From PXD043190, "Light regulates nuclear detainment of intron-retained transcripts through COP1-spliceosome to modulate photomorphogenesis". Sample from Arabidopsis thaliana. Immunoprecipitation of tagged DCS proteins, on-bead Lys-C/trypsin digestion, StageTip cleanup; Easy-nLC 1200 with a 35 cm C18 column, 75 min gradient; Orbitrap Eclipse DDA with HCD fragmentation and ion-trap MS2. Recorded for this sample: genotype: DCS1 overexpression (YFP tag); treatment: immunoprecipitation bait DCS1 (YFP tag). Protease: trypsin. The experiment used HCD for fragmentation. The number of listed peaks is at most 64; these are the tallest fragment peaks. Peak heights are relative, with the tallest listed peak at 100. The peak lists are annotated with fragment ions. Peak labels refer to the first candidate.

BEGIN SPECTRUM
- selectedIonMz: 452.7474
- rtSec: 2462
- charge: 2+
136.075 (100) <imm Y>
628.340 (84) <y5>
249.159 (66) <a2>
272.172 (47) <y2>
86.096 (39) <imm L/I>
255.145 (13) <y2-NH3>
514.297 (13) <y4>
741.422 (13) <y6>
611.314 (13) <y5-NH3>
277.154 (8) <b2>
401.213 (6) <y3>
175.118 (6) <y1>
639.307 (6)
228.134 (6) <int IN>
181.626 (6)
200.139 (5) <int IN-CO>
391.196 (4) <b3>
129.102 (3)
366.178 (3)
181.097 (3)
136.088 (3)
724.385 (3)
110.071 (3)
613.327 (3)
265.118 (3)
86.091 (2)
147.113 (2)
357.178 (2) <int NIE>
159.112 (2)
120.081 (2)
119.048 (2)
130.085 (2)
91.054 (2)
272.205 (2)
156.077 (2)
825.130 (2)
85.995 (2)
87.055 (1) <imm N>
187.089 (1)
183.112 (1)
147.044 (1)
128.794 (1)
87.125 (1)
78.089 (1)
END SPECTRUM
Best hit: YINIEPR
Est. probability: 99%
Next best: none close
Elemental formula: C41H65N11O12 | Monoisotopic mass: 903.4814 Da | Precursor error: -1.3 ppm | Cleavages seen: 6 of 6 | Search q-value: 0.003 | Residues the ladder does not order: none